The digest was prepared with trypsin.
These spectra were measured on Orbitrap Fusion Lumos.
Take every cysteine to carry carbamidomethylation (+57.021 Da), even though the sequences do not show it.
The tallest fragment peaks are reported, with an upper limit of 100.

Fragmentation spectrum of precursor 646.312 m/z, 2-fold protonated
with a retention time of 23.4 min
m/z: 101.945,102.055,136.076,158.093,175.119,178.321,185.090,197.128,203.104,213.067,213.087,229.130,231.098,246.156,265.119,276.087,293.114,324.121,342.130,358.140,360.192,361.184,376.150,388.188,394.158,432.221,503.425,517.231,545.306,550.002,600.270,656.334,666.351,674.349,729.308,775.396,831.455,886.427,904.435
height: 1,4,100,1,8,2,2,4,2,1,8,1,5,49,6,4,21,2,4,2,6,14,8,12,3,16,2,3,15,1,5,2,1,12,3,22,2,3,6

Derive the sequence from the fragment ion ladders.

Neutral precursor mass: 1290.609 Da, from m/z 646.312 at charge 2+.

y-ion series, C-terminus onward, starting at 19.018 (water plus a proton):
y1 175.119: +156.101 = R
y2 246.156: +71.037 = A
y3 361.184: +115.028 = D
y4 432.221: +71.037 = A
y5 545.306: +113.085 = L/I
y6 674.349: +129.043 = E
y7 775.396: +101.047 = T
y8 904.435: +129.039 = E
Mass difference, last y ion to MH+: 387.18 = a gap, not read here

b ladder (N-terminus first), start = proton (1.007):
b 388.188: +387.181 = a gap, not read here
b 517.231: +129.043 = E

Partial sequence: [gap 387.181]ETELADAR. Any L could be I.

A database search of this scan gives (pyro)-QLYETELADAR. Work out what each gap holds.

387.181 Da is (pyro)-QLY, whose residues add up to 387.179.
Calculated mass 1290.609 Da; observed 1290.609 Da.

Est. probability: 99%
Assigned peaks: 136.076 (imm(Y)), 246.156 (y2), 775.396 (y7), 293.114 (internal-YE), 432.221 (y4), 545.306 (y5), 361.184 (y3), 388.188 (b3), 674.349 (y6), 213.087 (internal-ET-H2O), 175.119 (y1), 265.119 (internal-YE-CO), 904.435 (y8), 360.192 (a3), 231.098 (internal-ET), 600.270 (b5-H2O), 102.055 (imm(E)), 197.128 (a2), 517.231 (b4), 886.427 (y8-H2O), 729.308 (b6-H2O), 656.334 (y6-H2O), 203.104 (internal-ET-CO), 229.130 (y2-NH3), 158.093 (y1-NH3)